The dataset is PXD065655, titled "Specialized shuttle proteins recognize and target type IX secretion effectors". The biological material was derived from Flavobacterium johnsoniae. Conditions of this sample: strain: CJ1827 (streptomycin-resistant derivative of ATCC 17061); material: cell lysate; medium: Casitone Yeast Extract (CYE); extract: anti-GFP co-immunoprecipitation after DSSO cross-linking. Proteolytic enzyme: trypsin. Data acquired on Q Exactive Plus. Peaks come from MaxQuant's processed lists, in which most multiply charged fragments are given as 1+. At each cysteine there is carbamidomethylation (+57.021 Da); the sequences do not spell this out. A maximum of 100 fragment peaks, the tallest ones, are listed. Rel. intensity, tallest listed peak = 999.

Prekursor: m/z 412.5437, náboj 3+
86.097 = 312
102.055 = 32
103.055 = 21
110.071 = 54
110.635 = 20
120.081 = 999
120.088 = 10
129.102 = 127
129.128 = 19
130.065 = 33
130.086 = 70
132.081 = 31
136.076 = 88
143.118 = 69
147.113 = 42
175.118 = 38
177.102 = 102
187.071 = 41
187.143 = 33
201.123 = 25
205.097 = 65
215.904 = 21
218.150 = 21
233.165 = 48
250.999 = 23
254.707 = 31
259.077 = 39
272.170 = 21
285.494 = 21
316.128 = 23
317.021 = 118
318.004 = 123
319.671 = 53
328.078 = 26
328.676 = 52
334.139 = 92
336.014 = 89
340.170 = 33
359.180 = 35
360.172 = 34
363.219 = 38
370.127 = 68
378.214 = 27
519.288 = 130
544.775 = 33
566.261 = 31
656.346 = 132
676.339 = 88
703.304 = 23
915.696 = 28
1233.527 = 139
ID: FGEFVHSLSGR
ID confidence: 99%
Modifications: none
Theoretical neutral mass: 1234.6095 Da
Matched intensity: 57%
Bonds covered: 7 of 10
Order not fixed by the main ion series: S7-G10
Annotation: imm(F) at 120.08, imm(L/I) at 86.10, y6 at 656.35, y5 at 519.29, a2 at 177.10, b3 at 334.14, b2 at 205.10, imm(H) at 110.07, y6-H2O²⁺ at 319.67, y6²⁺ at 328.68, int(GE) at 187.07, y1 at 175.12, y10²⁺ at 544.78, imm(E) at 102.06, y7²⁺ at 378.21, int(SL) at 201.12, b3-H2O at 316.13